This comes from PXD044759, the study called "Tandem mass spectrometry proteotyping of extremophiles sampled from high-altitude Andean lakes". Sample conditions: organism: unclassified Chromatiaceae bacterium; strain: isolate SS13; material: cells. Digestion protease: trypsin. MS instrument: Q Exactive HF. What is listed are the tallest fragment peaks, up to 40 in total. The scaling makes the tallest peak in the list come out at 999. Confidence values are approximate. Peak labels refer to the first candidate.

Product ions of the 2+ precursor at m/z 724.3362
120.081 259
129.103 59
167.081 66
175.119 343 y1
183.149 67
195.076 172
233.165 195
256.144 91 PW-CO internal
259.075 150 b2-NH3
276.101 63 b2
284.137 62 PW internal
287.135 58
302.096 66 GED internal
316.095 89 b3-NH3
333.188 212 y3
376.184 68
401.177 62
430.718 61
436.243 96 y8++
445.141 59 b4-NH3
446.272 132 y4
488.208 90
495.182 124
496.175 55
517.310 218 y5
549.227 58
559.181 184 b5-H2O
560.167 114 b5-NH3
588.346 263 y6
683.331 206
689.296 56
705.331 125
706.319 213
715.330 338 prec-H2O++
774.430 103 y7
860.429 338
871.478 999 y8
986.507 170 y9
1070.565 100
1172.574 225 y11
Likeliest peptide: QM(+15.99)GEDPWAAIASR
ID confidence: high, 99%
Other candidates: n/a
Modifications: oxidation on M2; Monoisotopic mass: 1446.6562 Da; Precursor error: +1.2 ppm; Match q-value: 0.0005; Precursor neutral mass: 1446.658 Da; Residues whose order the peaks leave open: Q1-M2, G3-E4, A11-S12